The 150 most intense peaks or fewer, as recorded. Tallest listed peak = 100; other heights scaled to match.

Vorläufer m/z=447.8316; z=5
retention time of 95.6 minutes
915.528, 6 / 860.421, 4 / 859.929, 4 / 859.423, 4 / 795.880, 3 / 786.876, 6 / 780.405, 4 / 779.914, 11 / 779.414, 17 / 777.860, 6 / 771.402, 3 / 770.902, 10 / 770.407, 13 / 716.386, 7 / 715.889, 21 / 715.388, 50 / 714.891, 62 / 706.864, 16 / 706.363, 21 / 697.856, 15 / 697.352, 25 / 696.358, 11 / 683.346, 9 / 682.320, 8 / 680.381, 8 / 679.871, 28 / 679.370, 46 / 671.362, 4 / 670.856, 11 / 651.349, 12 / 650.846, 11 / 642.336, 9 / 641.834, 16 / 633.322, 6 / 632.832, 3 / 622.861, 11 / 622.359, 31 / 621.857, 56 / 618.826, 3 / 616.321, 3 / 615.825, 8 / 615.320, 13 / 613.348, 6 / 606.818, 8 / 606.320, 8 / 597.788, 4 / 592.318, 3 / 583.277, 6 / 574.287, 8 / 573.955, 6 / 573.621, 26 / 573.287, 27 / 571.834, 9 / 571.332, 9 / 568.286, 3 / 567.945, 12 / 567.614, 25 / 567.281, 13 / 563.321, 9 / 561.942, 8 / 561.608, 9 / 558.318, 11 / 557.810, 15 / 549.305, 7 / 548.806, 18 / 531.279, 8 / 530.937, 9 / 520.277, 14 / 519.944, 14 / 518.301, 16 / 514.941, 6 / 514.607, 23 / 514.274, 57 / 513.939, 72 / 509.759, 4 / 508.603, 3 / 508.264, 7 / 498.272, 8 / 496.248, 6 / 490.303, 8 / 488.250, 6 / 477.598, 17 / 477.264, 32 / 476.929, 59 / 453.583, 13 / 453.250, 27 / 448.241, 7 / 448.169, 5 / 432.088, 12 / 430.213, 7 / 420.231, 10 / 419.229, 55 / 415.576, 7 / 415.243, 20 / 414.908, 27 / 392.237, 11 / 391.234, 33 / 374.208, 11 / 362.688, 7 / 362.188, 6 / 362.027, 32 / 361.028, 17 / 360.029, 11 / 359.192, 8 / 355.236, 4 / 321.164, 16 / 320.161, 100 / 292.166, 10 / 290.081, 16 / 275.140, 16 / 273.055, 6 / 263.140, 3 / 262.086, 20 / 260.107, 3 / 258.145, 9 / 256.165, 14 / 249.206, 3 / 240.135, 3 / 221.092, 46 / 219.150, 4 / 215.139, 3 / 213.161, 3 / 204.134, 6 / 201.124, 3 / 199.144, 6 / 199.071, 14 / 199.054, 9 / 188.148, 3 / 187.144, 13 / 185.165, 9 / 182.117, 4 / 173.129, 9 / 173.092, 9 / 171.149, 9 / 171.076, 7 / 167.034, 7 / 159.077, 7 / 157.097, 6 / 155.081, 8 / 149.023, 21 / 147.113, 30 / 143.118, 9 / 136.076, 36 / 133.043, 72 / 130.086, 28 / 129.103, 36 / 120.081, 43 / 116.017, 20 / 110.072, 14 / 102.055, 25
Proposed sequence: YGVVVC[Carbamidomethyl]EADTGRIHRFVEK [near certain, 99%]
Modified residues: carbamidomethylation on C6; Elemental formula: C98H155N29O29S; Monoisotopic mass: 2234.1266 Da; Precursor mass error: -2.2 ppm; Intensity explained: 60%; Bonds covered: 10 of 18; Source protein: Mannose-1-phosphate guanylyltransferase catalytic subunit beta (GMPPB, Q9Y5P6); Taxon: Homo sapiens; Measured neutral mass: 2234.122 Da
Peak assignments:
| m/z | ion |
|---|---|
| 147.11 | y1 |
| 571.33 | y9^2+ |
| 621.86 | y10^2+ |
| 414.91 | y10^3+ |
| 679.37 | y11^2+ |
| 453.25 | y11^3+ |
| 714.89 | y12^2+ |
| 476.93 | y12^3+ |
| 779.41 | y13^2+ |
| 519.94 | y13^3+ |
| 859.42 | y14^2+ |
| 573.29 | y14^3+ |
| 221.09 | b2 |
| 320.16 | b3 |
| 419.23 | b4 |
| 518.30 | b5 |
| 129.10 | y1-18 |
| 130.09 | y1-17 |
| 258.15 | y2-18 |
| 613.35 | y10-17^2+ |
| 670.86 | y11-17^2+ |
| 770.41 | y13-18^2+ |
| 292.17 | a3 |
| 391.23 | a4 |
| 490.30 | a5 |
| 157.10 | int GV |
| 159.08 | int TG |
| 171.15 | int VV-28 |
| 199.14 | int VV |
| 256.17 | int GVV |
| 260.11 | int VC[Carbamidomethyl] |
| 262.09 | int C[Carbamidomethyl]E-28 |
| 290.08 | int C[Carbamidomethyl]E |
| 355.24 | int GVVV |
| 102.06 | imm E |
| 110.07 | imm H |
| 120.08 | imm F |
| 133.04 | imm C(cam) |
| 136.08 | imm Y |
| 321.16 | b3 iso1 |
| 392.24 | a4 iso1 |
| 415.24 | y10^3+ iso1 |
| 415.58 | y10^3+ iso2 |
| 420.23 | b4 iso1 |
| 453.58 | y11^3+ iso1 |
| 477.26 | y12^3+ iso1 |
| 477.60 | y12^3+ iso2 |
| 520.28 | y13^3+ iso1 |
| 571.83 | y9^2+ iso1 |
| 573.62 | y14^3+ iso1 |
| 573.96 | y14^3+ iso2 |
| 574.29 | y14^3+ iso3 |
| 622.36 | y10^2+ iso1 |
| 622.86 | y10^2+ iso2 |
| 671.36 | y11-17^2+ iso1 |
| 679.87 | y11^2+ iso1 |
| 715.39 | y12^2+ iso1 |
| 715.89 | y12^2+ iso2 |
| 716.39 | y12^2+ iso3 |
| 770.90 | y13-18^2+ iso1 |
| 771.40 | y13-18^2+ iso2 |
| 779.91 | y13^2+ iso1 |
| 859.93 | y14^2+ iso1 |

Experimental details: organism=Homo sapiens. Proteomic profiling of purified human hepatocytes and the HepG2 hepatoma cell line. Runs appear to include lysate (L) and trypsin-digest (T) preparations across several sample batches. Sample conditions: method: Q Exactive, LC-MS/MS. Digestion: trypsin. Precursors were fragmented using HCD.